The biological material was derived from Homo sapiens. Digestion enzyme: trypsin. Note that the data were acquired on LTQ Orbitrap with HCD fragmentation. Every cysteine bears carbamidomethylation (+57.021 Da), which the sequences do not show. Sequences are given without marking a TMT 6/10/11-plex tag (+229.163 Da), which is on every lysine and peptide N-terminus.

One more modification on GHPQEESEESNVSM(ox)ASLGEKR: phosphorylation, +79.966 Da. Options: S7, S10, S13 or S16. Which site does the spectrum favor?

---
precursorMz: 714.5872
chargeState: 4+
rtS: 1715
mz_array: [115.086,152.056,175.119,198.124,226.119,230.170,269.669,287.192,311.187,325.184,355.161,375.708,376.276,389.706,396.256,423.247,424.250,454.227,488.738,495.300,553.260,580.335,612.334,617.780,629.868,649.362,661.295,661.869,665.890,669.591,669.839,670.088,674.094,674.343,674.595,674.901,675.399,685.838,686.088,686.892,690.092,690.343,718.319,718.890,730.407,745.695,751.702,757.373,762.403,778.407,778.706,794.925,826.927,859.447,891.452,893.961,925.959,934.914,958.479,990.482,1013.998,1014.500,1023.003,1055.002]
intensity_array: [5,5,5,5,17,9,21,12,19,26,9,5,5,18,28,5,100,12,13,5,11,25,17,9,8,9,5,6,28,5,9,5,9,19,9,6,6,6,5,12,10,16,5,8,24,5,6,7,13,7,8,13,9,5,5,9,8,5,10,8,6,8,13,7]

site: S7 | peptide: GHPQEES(ph)EESNVSM(ox)ASLGEKR. A fit to y12^2 at 762.403, y13^2 at 826.927 and y14^2 at 891.452 is obtained with S7 and not with S10. Modification at S7 explains y9^2 at 612.334, y12^2 at 762.403 and y13^2 at 826.927; modification at S13 does not. y9^2 at 612.334, y12^2 at 762.403 and y13^2 at 826.927 can be matched with the modification on S7, but not with it on S16.

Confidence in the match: high
Fragment assignments: y1 175.119 | y7^2 495.300 | y9^2 612.334 | y10^2 661.869 | y11^2 718.890 | y12^2 762.403 | y13^2 826.927 | y14^2 891.452 | b1 287.192 | b2 424.250 | b4 649.362 | b4^2 325.184 | b5 778.407 | b5^2 389.706 | b6^2 454.227 | y9-CH4SO^2 580.335 | y10-CH4SO^2 629.868 | y11-CH4SO^2 686.892 | y12-CH4SO^2 730.407 | y13-CH4SO^2 794.925 | y14-CH4SO^2 859.447 | y15-H3PO4^2 925.959 | y16-H3PO4^2 990.482 | y17-H3PO4^2 1055.002 | b7-H3PO4^2 488.738 | b8-H3PO4^2 553.260 | b9-H3PO4^2 617.780 | b10-H3PO4^2 661.295 | b11-H3PO4^2 718.319 | a2 396.256 | prec-H3PO4^4 690.092 | int PQ-CO 198.124 | int PQ 226.119 | int PQE 355.161 | cleaved tag 230.170 | prec-H3PO4^4 iso1 690.343